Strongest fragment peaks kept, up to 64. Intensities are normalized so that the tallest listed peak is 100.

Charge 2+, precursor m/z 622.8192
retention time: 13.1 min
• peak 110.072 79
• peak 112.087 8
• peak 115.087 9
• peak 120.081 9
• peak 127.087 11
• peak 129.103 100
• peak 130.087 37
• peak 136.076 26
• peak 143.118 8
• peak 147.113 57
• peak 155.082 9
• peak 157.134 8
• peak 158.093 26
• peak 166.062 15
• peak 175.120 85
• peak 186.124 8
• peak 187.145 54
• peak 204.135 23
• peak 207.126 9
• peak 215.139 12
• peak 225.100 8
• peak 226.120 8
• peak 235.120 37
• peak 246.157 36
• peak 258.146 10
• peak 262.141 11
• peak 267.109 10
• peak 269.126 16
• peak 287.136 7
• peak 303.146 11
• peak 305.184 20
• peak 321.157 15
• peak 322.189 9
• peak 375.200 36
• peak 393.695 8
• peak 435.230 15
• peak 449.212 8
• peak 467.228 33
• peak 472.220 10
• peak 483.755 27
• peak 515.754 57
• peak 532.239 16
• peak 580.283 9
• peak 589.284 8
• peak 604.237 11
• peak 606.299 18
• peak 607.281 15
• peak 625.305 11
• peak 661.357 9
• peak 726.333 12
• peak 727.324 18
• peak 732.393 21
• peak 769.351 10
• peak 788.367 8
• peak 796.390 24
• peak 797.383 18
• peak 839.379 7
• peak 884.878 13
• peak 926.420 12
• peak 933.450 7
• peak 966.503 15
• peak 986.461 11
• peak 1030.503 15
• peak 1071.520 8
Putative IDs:
  TLPHAM[Oxidation]SSVTGK (secure)
PTMs: oxidation on M6; Calculated monoisotopic mass: 1243.6231 Da; Mass error: +0.6 ppm; Share of listed intensity explained: 49%; Backbone bonds with an ion: 6 of 11; Precursor neutral mass: 1243.624 Da; Residues whose order the peaks leave open: T1-L2, A5-V9
Matched peaks:
- 147.113: y1
- 204.135: y2
- 305.184: y3
- 796.390: y8
- 933.450: y9
- 467.228: y9^2
- 1030.503: y10
- 515.754: y10^2
- 215.139: b2
- 129.103: y1-H2O
- 130.087: y1-NH3
- 186.124: y2-H2O
- 661.357: y7-CH4SO
- 732.393: y8-CH4SO
- 435.230: y9-CH4SO^2
- 966.503: y10-CH4SO
- 483.755: y10-CH4SO^2
- 187.145: a2
- 258.146: int(VTG)
- 110.072: H immonium

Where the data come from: Digestion enzyme: trypsin. Fragmentation method: HCD.